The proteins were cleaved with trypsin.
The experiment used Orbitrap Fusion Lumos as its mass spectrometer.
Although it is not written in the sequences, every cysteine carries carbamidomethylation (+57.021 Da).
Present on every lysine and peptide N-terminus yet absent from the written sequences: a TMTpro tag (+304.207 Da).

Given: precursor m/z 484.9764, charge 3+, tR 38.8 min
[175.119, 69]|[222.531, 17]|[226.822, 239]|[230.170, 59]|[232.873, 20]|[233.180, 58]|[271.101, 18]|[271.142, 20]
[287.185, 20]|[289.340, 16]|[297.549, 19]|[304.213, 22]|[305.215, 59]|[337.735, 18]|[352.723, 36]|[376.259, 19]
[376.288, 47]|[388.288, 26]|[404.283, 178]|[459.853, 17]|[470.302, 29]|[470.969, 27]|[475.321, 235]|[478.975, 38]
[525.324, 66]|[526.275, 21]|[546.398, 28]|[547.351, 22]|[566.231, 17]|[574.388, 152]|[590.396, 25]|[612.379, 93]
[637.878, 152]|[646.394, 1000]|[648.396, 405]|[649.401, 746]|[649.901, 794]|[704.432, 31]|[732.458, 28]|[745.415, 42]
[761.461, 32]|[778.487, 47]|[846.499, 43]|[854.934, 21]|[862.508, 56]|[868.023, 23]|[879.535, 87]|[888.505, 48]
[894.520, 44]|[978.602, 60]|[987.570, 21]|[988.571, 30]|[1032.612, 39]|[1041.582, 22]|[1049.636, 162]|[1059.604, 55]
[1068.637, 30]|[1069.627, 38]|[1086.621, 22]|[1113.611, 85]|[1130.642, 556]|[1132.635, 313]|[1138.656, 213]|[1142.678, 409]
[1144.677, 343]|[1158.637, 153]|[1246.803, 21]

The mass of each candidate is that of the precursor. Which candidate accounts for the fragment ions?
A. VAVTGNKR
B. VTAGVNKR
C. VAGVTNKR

A
Per candidate, the matched b and y ions number 12 for A, 7 for B and 9 for C.

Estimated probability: 0.99
What each peak is: y1 at 175.12, y2++ at 304.21, y4 at 778.49, y5 at 879.54, y6 at 978.60, y7 at 1049.64, y7++ at 525.32, b1 at 404.28, b2 at 475.32, b3 at 574.39, b5 at 732.46, b6 at 846.50, y2-NH3 at 590.40, y3-NH3 at 704.43, y3-NH3++ at 352.72, y4-NH3 at 761.46, y5-NH3 at 862.51, y7-NH3 at 1032.61, a1 at 376.29, a3 at 546.40, precursor-H2O+++ at 478.98, intact tag at 305.22